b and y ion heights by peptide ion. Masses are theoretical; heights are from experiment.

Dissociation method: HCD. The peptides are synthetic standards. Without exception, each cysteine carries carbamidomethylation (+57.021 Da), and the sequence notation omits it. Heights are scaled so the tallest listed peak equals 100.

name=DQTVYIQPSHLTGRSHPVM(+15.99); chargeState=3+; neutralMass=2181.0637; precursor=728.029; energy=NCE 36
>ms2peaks
166.0532:22 y1
244.0928:100 b2
265.1216:7 y2
345.1405:41 b3
362.1744:48 y3
444.2089:6 b4
499.2333:2 y4
575.7929:9 y10++
619.3090:4 y11++
667.8353:61 y12++
692.3488:3 b12++
731.8646:8 y13++
788.4067:11 y14++
799.3879:9 y7
869.9383:33 y15++
900.4356:15 y8
919.4725:8 y16++
969.9963:8 y17++
1013.5197:7 y9
1150.5786:4 y10
1237.6106:4 y11
1334.6633:15 y12
//

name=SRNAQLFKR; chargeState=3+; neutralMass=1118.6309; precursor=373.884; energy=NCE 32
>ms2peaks
175.1190:77 y1
179.5953:2 b3++
215.1139:8 b4++
225.6448:6 y3++
244.1404:19 b2
279.1432:3 b5++
282.1868:2 y4++
303.2139:42 y2
358.1833:66 b3
381.7347:1 y6++
429.2205:59 b4
450.2823:100 y3
473.2669:1 b8++
516.8067:1 y8++
557.2791:61 b5
563.3664:49 y4
670.3631:6 b6
691.4250:4 y5
//

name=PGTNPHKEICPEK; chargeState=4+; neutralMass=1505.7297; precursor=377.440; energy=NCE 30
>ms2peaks
147.1128:38 y1
155.0815:18 b2
187.1077:16 y3++
256.1292:10 b3
267.1230:2 y4++
276.1554:28 y2
287.8120:2 b8+++
302.6455:5 b6++
325.5067:6 b9+++
366.6930:10 b7++
370.1721:27 b4
373.2082:100 y3
378.8502:6 b10+++
379.8622:7 y9+++
411.2011:4 b11+++
431.2143:26 b8++
452.2339:10 y7++
467.2249:4 b5
470.5663:3 y12+++
487.7563:12 b9++
520.7633:40 y8++
533.2388:22 y4
567.7717:6 b10++
569.2897:21 y9++
604.2838:9 b6
626.3112:6 y10++
646.3229:5 y5
775.3655:13 y6
861.4213:3 b8
903.4604:13 y7
//

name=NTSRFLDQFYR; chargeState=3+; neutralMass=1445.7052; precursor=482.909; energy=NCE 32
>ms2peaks
175.1190:38 y1
216.0979:12 b2
230.1192:2 b4++
243.1290:3 y3++
307.1583:5 y4++
338.1823:56 y2
417.7089:3 b7++
459.2310:6 b4
485.2507:65 y3
572.7985:9 y8++
606.2994:9 b5
613.3093:60 y4
616.3146:100 y9++
666.8384:48 y10++
719.3835:3 b6
728.3362:33 y5
834.4105:9 b7
841.4203:5 y6
962.4690:2 b8
988.4887:8 y7
//

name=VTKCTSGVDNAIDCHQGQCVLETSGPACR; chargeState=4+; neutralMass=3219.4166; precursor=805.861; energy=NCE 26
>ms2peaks
175.1190:8 y1
252.1234:19 y4++
335.1496:7 y2
374.6740:5 y7++
495.7373:6 y9++
503.2395:58 y4
531.7479:8 b10++
560.2609:100 y5
567.2595:21 y15+++
567.2664:21 b11++
647.2930:67 y6
657.9598:7 b18+++
711.3033:42 b19+++
748.3406:97 y7
833.4186:9 b8
877.3832:63 y8
986.4360:34 b18++
987.9144:17 y17++
990.4673:47 y9
1066.4513:40 b19++
1115.9856:74 b20++
1172.5276:26 b21++
1237.0488:16 b22++
//

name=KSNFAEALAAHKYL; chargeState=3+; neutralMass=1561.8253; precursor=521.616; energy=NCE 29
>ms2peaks
132.1019:21 y1
216.1343:4 b2
274.6450:10 b5++
280.6632:16 y4++
295.1652:20 y2
316.1818:23 y5++
330.1772:4 b3
339.1663:11 b6++
351.7003:44 y6++
374.6848:20 b7++
408.2423:55 y7++
423.2602:31 y3
431.2269:7 b8++
443.7609:19 y8++
466.7455:6 b9++
477.2456:17 b4
502.2640:2 b10++
508.2822:6 y9++
543.8007:7 y10++
548.2827:23 b5
560.3191:44 y4
570.7935:6 b11++
617.3350:8 y11++
631.3562:47 y5
634.8409:38 b12++
674.3564:10 y12++
677.3253:53 b6
702.3933:77 y6
716.3726:24 b13++
717.8724:39 y13++
748.3624:100 b7
815.4774:18 y7
861.4465:29 b8
886.5145:11 y8
932.4836:10 b9
1003.5208:5 b10
1015.5571:6 y9
1086.5942:5 y10
1140.5796:3 b11
1233.6626:1 y11
//

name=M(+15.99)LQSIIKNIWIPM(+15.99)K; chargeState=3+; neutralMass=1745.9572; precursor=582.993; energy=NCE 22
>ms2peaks
147.1128:6 y1
261.1267:22 b2
345.6858:9 y5++
389.1853:21 b3
391.2010:58 y3
402.2278:3 y6++
415.7439:3 b7++
459.2493:2 y7++
472.7653:31 b8++
476.2173:2 b4
504.2850:24 y4
523.2968:15 y8++
529.3074:40 b9++
579.8388:20 y9++
589.3014:6 b5
622.3470:16 b10++
636.3809:8 y10++
678.8890:7 b11++
679.8969:64 y11++
690.3643:92 y5
702.3855:14 b6
743.9261:100 y12++
800.4682:15 y13++
803.4484:9 y6
830.4804:6 b7
917.4913:12 y7
944.5234:20 b8
1057.6074:11 b9
//

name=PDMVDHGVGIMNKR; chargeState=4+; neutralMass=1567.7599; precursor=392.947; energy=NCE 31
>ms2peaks
175.1190:53 y1
209.1321:2 y3++
213.0870:44 b2
274.6523:15 y4++
303.2139:29 y2
337.8554:5 y9+++
344.1275:21 b3
348.1445:10 b6++
359.7051:17 y6++
376.1977:3 y10+++
376.6552:39 b7++
417.2568:86 y3
426.1895:4 b8++
437.7500:11 y8++
452.9007:3 y12+++
454.7002:40 b9++
506.2794:43 y9++
548.2973:100 y4
558.2228:11 b5
563.7929:24 y10++
613.3271:19 y11++
661.3814:12 y5
718.4028:63 y6
752.3032:4 b7
817.4713:11 y7
874.4927:38 y8
908.3931:24 b9
//

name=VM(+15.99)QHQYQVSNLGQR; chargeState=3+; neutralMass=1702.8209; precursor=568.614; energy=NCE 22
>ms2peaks
175.1190:3 y1
237.1452:1 y4++
247.1111:6 b2
294.1666:3 y5++
303.1775:3 y2
320.6472:4 b5++
337.6826:12 y6++
360.1990:43 y3
375.1697:1 b3
387.2169:8 y7++
402.1789:10 b6++
451.2462:4 y8++
466.2082:100 b7++
473.2831:19 y4
512.2286:3 b4
515.7424:49 b8++
532.7778:4 y9++
559.2584:24 b9++
587.3260:34 y5
596.8071:2 y10++
616.2798:13 b10++
640.2872:5 b5
665.3365:2 y11++
672.8219:19 b11++
674.3580:75 y6
701.3326:1 b12++
729.3658:9 y12++
765.3619:1 b13++
773.4265:31 y7
802.8835:8 y13++
803.3505:11 b6
901.4850:4 y8
931.4091:14 b7
1030.4774:6 b8
1064.5483:1 y9
1117.5095:1 b9
1231.5525:1 b10
//

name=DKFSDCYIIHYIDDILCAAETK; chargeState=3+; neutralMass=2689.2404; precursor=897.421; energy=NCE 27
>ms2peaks
147.1128:26 y1
244.1292:28 b2
248.1605:34 y2
391.1976:41 b3
640.2924:57 b10++
679.3079:25 y6
721.8241:18 b11++
774.8718:40 y13++
778.3661:31 b12++
792.3920:30 y7
905.4761:26 y8
1020.5031:42 y9
1029.4346:21 b8
1049.5028:36 y17++
1107.0164:21 y18++
1135.5299:42 y10
1150.5323:82 y19++
1224.0665:100 y20++
1248.6140:47 y11
1411.6774:45 y12
1548.7363:39 y13
1661.8203:20 y14
//

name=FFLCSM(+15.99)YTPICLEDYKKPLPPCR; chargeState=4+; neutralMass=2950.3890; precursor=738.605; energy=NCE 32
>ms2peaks
175.1190:4 y1
295.1441:22 b2
408.2282:3 b3
432.2024:6 y3
529.2551:24 y4
629.3270:7 y15+++
637.3397:4 y10++
701.8610:8 y11++
739.3920:100 y6
758.4030:7 y12++
802.3262:5 b6
838.4184:25 y13++
867.4869:11 y7
894.9604:8 y14++
943.4868:67 y15++
994.0106:11 y16++
1075.5422:7 y17++
//

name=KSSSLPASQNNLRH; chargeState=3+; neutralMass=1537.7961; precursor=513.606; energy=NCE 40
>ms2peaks
156.0768:100 y1
216.1343:2 b2
300.6712:4 b6++
312.1779:8 y2
327.1775:2 y5++
390.1983:3 b4
425.2619:9 y3
434.7228:6 y7++
470.2414:2 y8++
500.7565:2 b10++
503.2824:52 b5
518.7678:15 y9++
539.3049:13 y4
575.3098:2 y10++
600.3351:2 b6
653.3478:32 y5
671.3723:17 b7
758.4043:5 b8
781.4064:11 y6
868.4384:18 y7
886.4629:2 b9
939.4755:9 y8
1036.5283:18 y9
//

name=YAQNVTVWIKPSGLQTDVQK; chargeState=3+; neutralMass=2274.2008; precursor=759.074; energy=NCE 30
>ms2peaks
147.1128:16 y1
235.1077:32 b2
275.1714:10 y2
363.1663:17 b3
374.2398:12 y3
477.2092:14 b4
489.2667:4 y4
536.7853:19 y10++
576.2776:14 b5
590.3144:20 y5
600.8328:33 y11++
657.3748:9 y12++
718.3730:7 y6
750.4145:41 y13++
799.9487:16 y14++
850.4725:53 y15++
888.4785:11 y8
900.0067:24 y16++
957.0282:36 y17++
975.5106:12 y9
1021.0575:18 y18++
1056.5760:13 y19++
1072.5634:100 y10
1075.5571:4 b9
1200.6583:23 y11
1313.7423:8 y12
1499.8217:8 y13
//